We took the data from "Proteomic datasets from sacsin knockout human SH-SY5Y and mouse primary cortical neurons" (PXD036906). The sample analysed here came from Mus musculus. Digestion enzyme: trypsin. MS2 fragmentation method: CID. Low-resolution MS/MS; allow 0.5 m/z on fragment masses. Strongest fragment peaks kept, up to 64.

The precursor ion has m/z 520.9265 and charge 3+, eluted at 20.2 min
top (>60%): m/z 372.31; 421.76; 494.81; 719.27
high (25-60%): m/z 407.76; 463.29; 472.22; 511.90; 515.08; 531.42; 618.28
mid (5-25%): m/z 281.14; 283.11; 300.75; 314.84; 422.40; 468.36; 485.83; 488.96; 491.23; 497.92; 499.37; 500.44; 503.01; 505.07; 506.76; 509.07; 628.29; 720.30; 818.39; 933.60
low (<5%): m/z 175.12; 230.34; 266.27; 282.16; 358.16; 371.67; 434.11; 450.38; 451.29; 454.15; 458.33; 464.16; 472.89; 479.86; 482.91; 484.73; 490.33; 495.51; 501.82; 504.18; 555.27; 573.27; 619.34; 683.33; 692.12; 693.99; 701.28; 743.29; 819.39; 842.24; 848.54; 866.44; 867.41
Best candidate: (+229.16)-TC(+57.02)HDVTSPTGTR (confidence 99%)
Modifications: a TMT 6/10/11-plex tag on the N-terminus and carbamidomethylation on C2; Calculated monoisotopic mass: 1559.7565 Da; Precursor error: +0.8 ppm; Explained intensity: 60%; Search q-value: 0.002; Taxon: Mus musculus
Ion assignments:
  175.12 y1+
  434.11 y4+
  531.42 y5+
  266.27 y5++
  618.28 y6+
  719.27 y7+
  818.39 y8+
  933.60 y9+
  491.23 b2+
  628.29 b3+
  314.84 b3++
  372.31 b4++
  421.76 b5++
  472.22 b6++
  300.75 y6-H2O++
  506.76 b7-H2O++
  555.27 b8-H2O++
  463.29 a2+ or b6-H2O++
  515.08 precursor-H2O+++
  619.34 y6+ iso1
  720.30 y7+ iso1
  819.39 y8+ iso1